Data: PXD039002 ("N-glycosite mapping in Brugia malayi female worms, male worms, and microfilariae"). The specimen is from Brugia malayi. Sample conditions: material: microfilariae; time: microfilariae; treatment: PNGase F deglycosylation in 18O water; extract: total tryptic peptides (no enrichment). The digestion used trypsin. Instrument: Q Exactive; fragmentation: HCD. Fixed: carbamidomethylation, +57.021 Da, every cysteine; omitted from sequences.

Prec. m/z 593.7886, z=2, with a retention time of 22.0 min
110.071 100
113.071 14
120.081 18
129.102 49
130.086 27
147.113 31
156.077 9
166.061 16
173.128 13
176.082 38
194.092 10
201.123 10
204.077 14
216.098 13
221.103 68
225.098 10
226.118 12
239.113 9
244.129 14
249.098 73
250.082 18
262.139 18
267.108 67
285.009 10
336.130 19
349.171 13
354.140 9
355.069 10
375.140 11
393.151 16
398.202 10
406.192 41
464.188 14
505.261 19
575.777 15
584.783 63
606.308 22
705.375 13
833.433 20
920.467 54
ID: EHSGAVTVGSDK [almost certain]
Molecular formula: C48H79N15O20 | Monoisotopic mass: 1185.5626 Da | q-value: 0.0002 | Taxon: Brugia malayi | Order not shown by the fragments: E1-H2, G4-A5
Peak identities: y1 147.11, y2 262.14, y3 349.17, y4 406.19, y5 505.26, y6 606.31, y7 705.38, y9 833.43, y10 920.47, b2 267.11, b3 354.14, y1-H2O 129.10, y1-NH3 130.09, y2-H2O 244.13, b2-H2O 249.10, b3-H2O 336.13, b4-H2O 393.15, b5-H2O 464.19, a2 239.11, precursor-H2O^2+ 584.78, internal VT-CO 173.13, internal VT 201.12, internal SGA 216.10, internal HS 225.10, Imm-H 110.07